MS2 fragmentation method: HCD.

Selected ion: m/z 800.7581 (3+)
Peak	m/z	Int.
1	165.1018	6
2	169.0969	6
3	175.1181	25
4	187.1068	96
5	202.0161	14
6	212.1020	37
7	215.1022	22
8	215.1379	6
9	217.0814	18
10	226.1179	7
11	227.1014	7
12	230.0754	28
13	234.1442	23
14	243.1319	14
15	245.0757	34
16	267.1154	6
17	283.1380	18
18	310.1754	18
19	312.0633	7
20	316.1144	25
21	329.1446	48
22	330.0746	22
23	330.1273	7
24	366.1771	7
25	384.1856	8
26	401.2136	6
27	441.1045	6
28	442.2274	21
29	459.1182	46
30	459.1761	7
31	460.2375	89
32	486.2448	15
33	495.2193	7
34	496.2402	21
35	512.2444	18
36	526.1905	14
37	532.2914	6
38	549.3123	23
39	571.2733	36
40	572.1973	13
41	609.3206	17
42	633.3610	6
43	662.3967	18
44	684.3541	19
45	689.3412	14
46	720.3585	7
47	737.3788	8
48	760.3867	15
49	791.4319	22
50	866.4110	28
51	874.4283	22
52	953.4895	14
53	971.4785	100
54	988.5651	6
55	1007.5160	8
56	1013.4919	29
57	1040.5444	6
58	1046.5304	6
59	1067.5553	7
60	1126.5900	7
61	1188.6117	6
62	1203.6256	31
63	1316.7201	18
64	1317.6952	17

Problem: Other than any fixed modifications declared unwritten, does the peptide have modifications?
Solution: No, nothing to report.

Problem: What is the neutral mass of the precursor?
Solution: Computed: 2399.252 Da. Method: (m/z − 1.00728) × 3.

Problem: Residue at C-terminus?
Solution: K (lysine).

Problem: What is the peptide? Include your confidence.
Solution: NDVLELLDKYLIPNATQPESK
Confidence: very strong, 99%

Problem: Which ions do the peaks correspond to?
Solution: 234.1442 is y(2) +SK, 460.2375 is y(4) +PE, 689.3412 is y(6) +TQ, 760.3867 is y(7) +A, 874.4283 is y(8) +N, 971.4785 is y(9) +P, 486.2448 is y(9)++, 230.0754 is b(2) +ND, 329.1446 is b(3) +V, 442.2274 is b(4) +L, 571.2733 is b(5) +E, 684.3541 is b(6) +L, 1040.5444 is b(9) +LDK, 1203.6256 is b(10) +Y, 1316.7201 is b(11) +L, 1067.5553 is y(10)-NH3, 283.1380 is internal-PNA, 384.1856 is internal-PNAT, 512.2444 is internal-PNATQ

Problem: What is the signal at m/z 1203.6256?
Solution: Peak m/z 1203.6256 -> b(10): the first 10 residues (NDVLELLDKY), charge 1+.

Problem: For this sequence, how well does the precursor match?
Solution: The error is -2.5 ppm, given a calculated m/z of 800.7601.